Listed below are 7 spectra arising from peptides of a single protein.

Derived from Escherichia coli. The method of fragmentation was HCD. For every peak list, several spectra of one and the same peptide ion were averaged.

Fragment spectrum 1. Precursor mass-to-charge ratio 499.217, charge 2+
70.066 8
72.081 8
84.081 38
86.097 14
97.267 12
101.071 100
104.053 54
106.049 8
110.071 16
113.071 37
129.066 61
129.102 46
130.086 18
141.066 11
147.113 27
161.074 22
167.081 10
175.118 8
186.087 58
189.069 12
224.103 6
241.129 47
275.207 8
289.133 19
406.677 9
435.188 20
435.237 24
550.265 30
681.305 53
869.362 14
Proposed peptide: GAGMMDC[Carbamidomethyl]KK
How sure: 99%
Matched peaks:
m/z 147.113: y1
m/z 275.207: y2
m/z 435.237: y3
m/z 550.265: y4
m/z 681.305: y5
m/z 406.677: y6++
m/z 869.362: y7
m/z 435.188: y7++
m/z 129.066: b2
m/z 186.087: b3
m/z 129.102: y1-H2O
m/z 130.086: y1-NH3
m/z 101.071: a2
m/z 161.074: int(GM-CO)
m/z 189.069: int(GM)
m/z 289.133: int(C[Carbamidomethyl]K)
m/z 84.081: K-NH3 immonium
m/z 104.053: M immonium

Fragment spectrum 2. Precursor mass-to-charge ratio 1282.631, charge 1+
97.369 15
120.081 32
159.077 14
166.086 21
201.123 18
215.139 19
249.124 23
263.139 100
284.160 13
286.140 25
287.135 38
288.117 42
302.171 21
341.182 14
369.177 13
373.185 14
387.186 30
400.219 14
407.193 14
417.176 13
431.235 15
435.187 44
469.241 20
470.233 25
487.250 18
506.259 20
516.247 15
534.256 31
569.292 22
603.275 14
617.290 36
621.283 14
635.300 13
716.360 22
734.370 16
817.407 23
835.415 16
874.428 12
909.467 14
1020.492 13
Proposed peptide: FTGEVSLTGQPF
How sure: 99%
Matched peaks:
m/z 166.086: y1
m/z 263.139: y2
m/z 249.124: b2
m/z 435.187: b4
m/z 534.256: b5
m/z 621.283: b6
m/z 734.370: b7
m/z 835.415: b8
m/z 1020.492: b10
m/z 373.185: y3-H2O
m/z 603.275: b6-H2O
m/z 716.360: b7-H2O
m/z 817.407: b8-H2O
m/z 874.428: b9-H2O
m/z 407.193: a4
m/z 506.259: a5
m/z 159.077: int(TG)
m/z 201.123: int(SL)
m/z 215.139: int(LT)
m/z 284.160: int(SLT-H2O)
m/z 286.140: int(GEV)
m/z 287.135: int(TGQ)
m/z 288.117: int(TGE)
m/z 302.171: int(SLT)
m/z 387.186: int(TGEV)
m/z 400.219: int(LTGQ)
m/z 120.081: F immonium

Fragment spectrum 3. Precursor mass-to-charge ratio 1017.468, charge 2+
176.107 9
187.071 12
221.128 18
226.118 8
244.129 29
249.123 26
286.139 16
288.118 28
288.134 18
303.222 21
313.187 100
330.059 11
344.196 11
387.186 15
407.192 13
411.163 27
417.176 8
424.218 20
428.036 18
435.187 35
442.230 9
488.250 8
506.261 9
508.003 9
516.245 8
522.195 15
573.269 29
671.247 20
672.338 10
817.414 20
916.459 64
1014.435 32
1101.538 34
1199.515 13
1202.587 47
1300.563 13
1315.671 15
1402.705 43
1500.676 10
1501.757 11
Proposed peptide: FTGEVSLTGQPFVMEPS[Phospho]K
How sure: 99%
Matched peaks:
m/z 411.163: y3
m/z 671.247: y5
m/z 1014.435: y8
m/z 1199.515: y10
m/z 1300.563: y11
m/z 1500.676: y13
m/z 249.123: b2
m/z 435.187: b4
m/z 313.187: y3-H3PO4
m/z 442.230: y4-H3PO4
m/z 522.195: y4-H2O
m/z 573.269: y5-H3PO4
m/z 672.338: y6-H3PO4
m/z 916.459: y8-H3PO4
m/z 1101.538: y10-H3PO4
m/z 1202.587: y11-H3PO4
m/z 1315.671: y12-H3PO4
m/z 1402.705: y13-H3PO4
m/z 1501.757: y14-H3PO4
m/z 288.134: b3-H2O
m/z 417.176: b4-H2O
m/z 516.245: b5-H2O
m/z 817.414: b8-H2O
m/z 221.128: a2
m/z 407.192: a4
m/z 187.071: int(GE)
m/z 226.118: int(QP)
m/z 286.139: int(GEV)
m/z 288.118: int(TGE)
m/z 344.196: int(PFV)
m/z 387.186: int(TGEV)

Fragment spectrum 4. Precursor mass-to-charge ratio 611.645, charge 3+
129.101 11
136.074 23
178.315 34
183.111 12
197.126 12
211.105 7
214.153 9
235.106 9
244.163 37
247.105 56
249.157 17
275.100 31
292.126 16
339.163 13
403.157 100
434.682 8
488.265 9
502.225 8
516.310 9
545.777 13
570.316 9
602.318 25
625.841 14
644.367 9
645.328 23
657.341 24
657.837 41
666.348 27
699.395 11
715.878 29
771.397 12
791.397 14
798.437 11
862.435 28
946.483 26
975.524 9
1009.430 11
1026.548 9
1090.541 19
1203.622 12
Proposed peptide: E[Glu->pyro-Glu]YQVQLDIAM[Oxidation]QSGKPK
How sure: 99%
Matched peaks:
m/z 244.163: y2
m/z 516.310: y5
m/z 644.367: y6
m/z 791.397: y7
m/z 862.435: y8
m/z 975.524: y9
m/z 488.265: y9++
m/z 1090.541: y10
m/z 545.777: y10++
m/z 1203.622: y11
m/z 602.318: y11++
m/z 666.348: y12++
m/z 715.878: y13++
m/z 275.100: b2
m/z 403.157: b3
m/z 502.225: b4
m/z 129.101: y1-H2O
m/z 798.437: y8-CH4SO
m/z 1026.548: y10-CH4SO
m/z 570.316: y11-CH4SO++
m/z 657.341: y12-H2O++
m/z 657.837: y12-NH3++
m/z 771.397: y14-NH3++
m/z 247.105: a2
m/z 292.126: int(YQ)
m/z 136.074: Y immonium

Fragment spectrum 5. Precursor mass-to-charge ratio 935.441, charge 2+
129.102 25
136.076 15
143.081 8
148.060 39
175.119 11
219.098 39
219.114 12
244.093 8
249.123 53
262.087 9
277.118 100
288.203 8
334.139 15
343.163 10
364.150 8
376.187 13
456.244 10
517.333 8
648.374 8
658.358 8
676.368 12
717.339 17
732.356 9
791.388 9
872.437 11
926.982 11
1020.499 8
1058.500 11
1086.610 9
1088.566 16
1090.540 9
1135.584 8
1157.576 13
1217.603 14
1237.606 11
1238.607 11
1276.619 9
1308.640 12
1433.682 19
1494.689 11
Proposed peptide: FEVGEGIEKVETDFAAE
How sure: 99%
Matched peaks:
m/z 148.060: y1
m/z 219.098: y2
m/z 1308.640: y12
m/z 1494.689: y14
m/z 277.118: b2
m/z 376.187: b3
m/z 732.356: b7
m/z 1088.566: b10
m/z 1217.603: b11
m/z 1433.682: b13
m/z 717.339: b13++
m/z 249.123: a2
m/z 143.081: int(AA)
m/z 219.114: int(FA)
m/z 244.093: int(GEG)
m/z 334.139: int(DFA)
m/z 343.163: int(VGEG)
m/z 364.150: int(TDF)

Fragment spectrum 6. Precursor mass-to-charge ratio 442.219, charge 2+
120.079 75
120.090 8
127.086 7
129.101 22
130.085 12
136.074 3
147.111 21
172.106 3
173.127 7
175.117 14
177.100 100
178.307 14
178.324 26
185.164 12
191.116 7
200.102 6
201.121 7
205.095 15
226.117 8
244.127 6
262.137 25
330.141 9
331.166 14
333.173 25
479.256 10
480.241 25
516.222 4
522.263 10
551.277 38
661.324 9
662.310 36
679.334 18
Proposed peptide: GFQAFADK
How sure: 99%
Matched peaks:
m/z 147.111: y1
m/z 262.137: y2
m/z 333.173: y3
m/z 480.241: y4
m/z 679.334: y6
m/z 205.095: b2
m/z 129.101: y1-H2O
m/z 130.085: y1-NH3
m/z 244.127: y2-H2O
m/z 661.324: y6-H2O
m/z 662.310: y6-NH3
m/z 331.166: y6-H2O++
m/z 177.100: a2
m/z 172.106: int(QA-CO)
m/z 200.102: int(QA)
m/z 120.079: F immonium

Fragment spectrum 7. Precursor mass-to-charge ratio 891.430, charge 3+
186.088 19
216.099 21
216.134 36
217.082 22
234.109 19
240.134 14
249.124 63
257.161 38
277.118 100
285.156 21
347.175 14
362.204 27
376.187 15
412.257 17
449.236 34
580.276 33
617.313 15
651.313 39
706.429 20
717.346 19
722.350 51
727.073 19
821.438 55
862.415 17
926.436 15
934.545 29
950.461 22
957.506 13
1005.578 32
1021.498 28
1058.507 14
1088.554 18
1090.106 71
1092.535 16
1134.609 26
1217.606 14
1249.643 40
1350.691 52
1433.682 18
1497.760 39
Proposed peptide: FEVGEGIEKVETDFAAEVAAMSKQS
How sure: 99%
Matched peaks:
m/z 234.109: y2
m/z 362.204: y3
m/z 449.236: y4
m/z 580.276: y5
m/z 651.313: y6
m/z 722.350: y7
m/z 950.461: y9
m/z 1021.498: y10
m/z 1092.535: y11
m/z 277.118: b2
m/z 376.187: b3
m/z 1088.554: b10
m/z 1217.606: b11
m/z 1433.682: b13
m/z 717.346: b13++
m/z 926.436: b17++
m/z 216.099: y2-H2O
m/z 217.082: y2-NH3
m/z 249.124: a2
m/z 216.134: int(SK)
m/z 257.161: int(KQ)
m/z 347.175: int(MSK)

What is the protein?
Elongation factor Ts (tsf, P0A6P1).

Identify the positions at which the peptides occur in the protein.
GAGMMDCKK (17-25), GFQAFADK (88-95), EYQVQLDIAMQSGKPK (194-209), FTGEVSLTGQPF (223-234), FTGEVSLTGQPFVMEPSK (223-240), FEVGEGIEKVETDFAAE (259-275), FEVGEGIEKVETDFAAEVAAMSKQS (259-283).

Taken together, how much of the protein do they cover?
Coverage: 76 of 283 residues, 27%.